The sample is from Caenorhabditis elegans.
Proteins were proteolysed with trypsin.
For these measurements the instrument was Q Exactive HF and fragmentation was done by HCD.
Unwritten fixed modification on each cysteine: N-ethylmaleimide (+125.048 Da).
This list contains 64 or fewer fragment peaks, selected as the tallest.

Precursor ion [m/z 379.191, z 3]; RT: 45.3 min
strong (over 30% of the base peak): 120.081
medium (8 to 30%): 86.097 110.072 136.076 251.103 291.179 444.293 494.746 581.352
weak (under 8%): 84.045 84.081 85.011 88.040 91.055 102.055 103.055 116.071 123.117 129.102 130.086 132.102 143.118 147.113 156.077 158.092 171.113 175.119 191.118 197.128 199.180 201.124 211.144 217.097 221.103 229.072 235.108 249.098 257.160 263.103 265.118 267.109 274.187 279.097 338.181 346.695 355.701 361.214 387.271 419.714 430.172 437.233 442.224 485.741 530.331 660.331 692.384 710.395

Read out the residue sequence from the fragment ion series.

Charge 3+ and m/z 379.191 put the neutral mass of the precursor at 1134.551 Da.

y series, C-terminal end first, starting from the mass of water plus a proton (19.018):
y1 175.119: +156.101 = R
y2 274.187: +99.068 = V
y3 387.271: +113.084 = L/I
y4 444.293: +57.022 = G
y5 581.352: +137.059 = H
y6 710.395: +129.043 = E
Delta mass, final y ion to intact peptide (MH+): 425.16 = an unread stretch

Reading, N- to C-terminus: {425.16}EHGLVR (unresolved stretches are given as masses). L stands for leucine or isoleucine, which have the same mass.

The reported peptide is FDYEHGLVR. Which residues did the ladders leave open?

425.16 = FDY (calculated 425.159)
The peptide's calculated mass is 1134.546 Da.

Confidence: very strong, 99%
Ions assigned: 84.045 immonium E-H2O | 86.097 immonium L/I | 88.040 immonium D | 102.055 immonium E | 110.072 immonium H | 120.081 immonium F | 136.076 immonium Y | 143.118 internal-GL-CO | 158.092 y(1)-NH3 | 171.113 internal-GL | 175.119 y(1) | 235.108 a(2) | 249.098 internal-EH-H2O | 251.103 internal-DY-CO | 257.160 y(2)-NH3 | 263.103 b(2) | 267.109 internal-EH | 274.187 y(2) | 279.097 internal-DY | 291.179 y(5)^2 | 346.695 y(6)-H2O^2 | 355.701 y(6)^2 | 387.271 y(3) | 430.172 internal-YEH | 437.233 y(7)^2 | 444.293 y(4) | 485.741 y(8)-H2O^2 | 494.746 y(8)^2 | 581.352 y(5) | 692.384 y(6)-H2O | 710.395 y(6)